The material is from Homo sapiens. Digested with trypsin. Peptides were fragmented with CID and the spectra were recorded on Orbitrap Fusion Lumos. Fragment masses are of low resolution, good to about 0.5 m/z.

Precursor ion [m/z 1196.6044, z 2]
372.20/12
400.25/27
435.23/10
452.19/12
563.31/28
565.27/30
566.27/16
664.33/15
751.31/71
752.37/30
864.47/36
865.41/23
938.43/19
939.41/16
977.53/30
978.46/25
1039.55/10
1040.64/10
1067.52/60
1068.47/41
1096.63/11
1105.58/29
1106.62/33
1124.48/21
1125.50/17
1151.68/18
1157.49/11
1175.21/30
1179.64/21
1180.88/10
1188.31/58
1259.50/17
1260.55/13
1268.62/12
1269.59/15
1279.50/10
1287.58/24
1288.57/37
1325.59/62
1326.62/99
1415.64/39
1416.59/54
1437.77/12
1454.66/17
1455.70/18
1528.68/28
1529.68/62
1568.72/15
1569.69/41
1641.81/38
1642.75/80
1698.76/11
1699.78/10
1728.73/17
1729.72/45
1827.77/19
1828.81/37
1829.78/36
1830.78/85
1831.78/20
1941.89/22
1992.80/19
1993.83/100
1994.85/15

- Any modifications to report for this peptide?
  Yes, the peptide carries a TMT 6/10/11-plex tag on the N-terminus and carbamidomethylation on C5.

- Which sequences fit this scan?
  [TMT6plex]-AVYTC[Carbamidomethyl]NEGYQLLGEINYR [0.99]

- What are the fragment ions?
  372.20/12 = a2
400.25/27 = b2
435.23/10 = y3-NH3
452.19/12 = y3
563.31/28 = b3
565.27/30 = y4
566.27/16 = unassigned
664.33/15 = b4
751.31/71 = y6
752.37/30 = y6 13C
864.47/36 = y7
865.41/23 = y7 13C
938.43/19 = b6
939.41/16 = unassigned
977.53/30 = y8
978.46/25 = unassigned
1039.55/10 = a7
1040.64/10 = unassigned
1067.52/60 = b7
1068.47/41 = b7 13C
1096.63/11 = unassigned
1105.58/29 = y9
1106.62/33 = unassigned
1124.48/21 = b8
1125.50/17 = b8 13C
1151.68/18 = unassigned
1157.49/11 = unassigned
1175.21/30 = unassigned
1179.64/21 = unassigned
1180.88/10 = unassigned
1188.31/58 = unassigned
1259.50/17 = unassigned
1260.55/13 = unassigned
1268.62/12 = y10
1269.59/15 = b9-H2O
1279.50/10 = unassigned
1287.58/24 = b9
1288.57/37 = unassigned
1325.59/62 = y11
1326.62/99 = unassigned
1415.64/39 = b10
1416.59/54 = unassigned
1437.77/12 = y12-NH3
1454.66/17 = y12
1455.70/18 = y12 13C
1528.68/28 = b11
1529.68/62 = unassigned
1568.72/15 = y13
1569.69/41 = unassigned
1641.81/38 = b12
1642.75/80 = unassigned
1698.76/11 = b13
1699.78/10 = b13 13C
1728.73/17 = y14
1729.72/45 = unassigned
1827.77/19 = b14
1828.81/37 = unassigned
1829.78/36 = unassigned
1830.78/85 = unassigned
1831.78/20 = unassigned
1941.89/22 = unassigned
1992.80/19 = y16
1993.83/100 = unassigned
1994.85/15 = unassigned